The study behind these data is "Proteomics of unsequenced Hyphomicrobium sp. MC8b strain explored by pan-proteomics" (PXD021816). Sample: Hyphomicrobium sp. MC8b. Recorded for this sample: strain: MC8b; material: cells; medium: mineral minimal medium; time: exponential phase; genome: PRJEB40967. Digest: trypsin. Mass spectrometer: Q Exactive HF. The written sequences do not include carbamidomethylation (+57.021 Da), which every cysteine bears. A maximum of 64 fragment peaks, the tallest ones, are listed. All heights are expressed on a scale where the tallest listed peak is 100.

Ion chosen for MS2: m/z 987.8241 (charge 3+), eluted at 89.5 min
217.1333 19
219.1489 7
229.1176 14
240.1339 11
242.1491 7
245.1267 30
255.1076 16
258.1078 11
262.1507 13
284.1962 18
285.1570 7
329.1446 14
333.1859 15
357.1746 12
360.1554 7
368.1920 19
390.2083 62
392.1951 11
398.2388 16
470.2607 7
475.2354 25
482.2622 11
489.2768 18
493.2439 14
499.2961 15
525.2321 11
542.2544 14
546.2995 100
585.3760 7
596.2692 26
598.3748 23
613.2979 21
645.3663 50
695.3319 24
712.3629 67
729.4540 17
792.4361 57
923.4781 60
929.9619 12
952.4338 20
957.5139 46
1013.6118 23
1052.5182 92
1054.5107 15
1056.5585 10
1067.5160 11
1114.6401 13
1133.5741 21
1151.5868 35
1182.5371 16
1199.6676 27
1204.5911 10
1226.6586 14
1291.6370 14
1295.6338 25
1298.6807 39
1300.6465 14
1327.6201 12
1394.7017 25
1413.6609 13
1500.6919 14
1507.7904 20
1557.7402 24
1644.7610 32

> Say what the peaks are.
y2 262.1507; y3 333.1859; y4 390.2083; y5 489.2768; y6 546.2995; y7 645.3663; y8 792.4361; y9 923.4781; y10 1052.5182; y11 1151.5868; y13 1413.6609; y14 1500.6919; y15 1557.7402; y16 1644.7610; y18²⁺ 929.9619; b3 242.1491; b7 613.2979; b8 712.3629; b12 1204.5911; y2-NH3 245.1267; y11-H2O 1133.5741; b7-NH3 596.2692; b8-NH3 695.3319; b13-NH3 1300.6465; internal-VE 229.1176; internal-AGE 258.1078; internal-ANV 285.1570; internal-AGEA 329.1446; internal-VAGE 357.1746; internal-VEM 360.1554; internal-PFF 392.1951; internal-PFFT 493.2439

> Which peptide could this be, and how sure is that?
AVAGEANVPFFTISGSDFVEMFVGVGASR 98%